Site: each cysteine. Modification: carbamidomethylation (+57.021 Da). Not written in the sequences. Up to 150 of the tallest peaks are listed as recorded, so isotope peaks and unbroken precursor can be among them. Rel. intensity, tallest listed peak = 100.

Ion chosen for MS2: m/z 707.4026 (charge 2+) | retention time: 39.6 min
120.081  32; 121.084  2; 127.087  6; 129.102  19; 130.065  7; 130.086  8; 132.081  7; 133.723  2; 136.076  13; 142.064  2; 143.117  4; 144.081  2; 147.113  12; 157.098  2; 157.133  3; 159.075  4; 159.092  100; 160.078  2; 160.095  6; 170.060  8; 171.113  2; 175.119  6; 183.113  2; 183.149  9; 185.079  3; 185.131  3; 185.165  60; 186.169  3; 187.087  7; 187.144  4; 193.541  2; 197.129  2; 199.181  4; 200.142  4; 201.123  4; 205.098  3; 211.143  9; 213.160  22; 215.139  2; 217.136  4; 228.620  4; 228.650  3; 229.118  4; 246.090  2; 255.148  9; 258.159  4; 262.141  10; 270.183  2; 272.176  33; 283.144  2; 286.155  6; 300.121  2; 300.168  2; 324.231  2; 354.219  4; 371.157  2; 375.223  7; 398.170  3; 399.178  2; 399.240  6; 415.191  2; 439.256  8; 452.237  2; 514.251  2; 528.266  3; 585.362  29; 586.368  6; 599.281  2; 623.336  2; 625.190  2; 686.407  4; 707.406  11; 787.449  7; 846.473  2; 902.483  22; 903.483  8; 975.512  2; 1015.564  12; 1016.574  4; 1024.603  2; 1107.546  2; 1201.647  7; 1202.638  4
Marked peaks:
imm W: 159.092
a2+: 185.165
int WI-CO: 272.176
y5+: 585.362
b2+: 213.160
y8+: 902.483
y1-H2O+: 129.102
y9+: 1015.564
y1+: 147.113
precursor++: 707.406
y2+: 262.141
int PL: 211.143
int PL-CO: 183.149
y8+ isotope: 903.483
int PLID: 439.256
y1-NH3+: 130.086
y7+: 787.449
y10+: 1201.647
y3+: 375.223
int VW: 286.155
imm W isotope: 160.095
b3+: 399.240
y5+ isotope: 586.368
int ID-CO: 201.123
y9+ isotope: 1016.574
int VW-CO: 258.159
int ID: 229.118
y6+: 686.407
a2+ isotope: 186.169
int WI: 300.168
Likeliest peptide: IVWIDTTPLIDK
Assignment confidence: 0.99
PTMs: none; Formula: C67H108N14O19; Monoisotopic mass: 1412.7915 Da; Explained intensity: 68%; Backbone bonds with an ion: 9 of 11; Precursor neutral mass: 1412.791 Da

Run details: The peptides result from digestion with trypsin. Instrument = Q Exactive HF; fragmentation = HCD.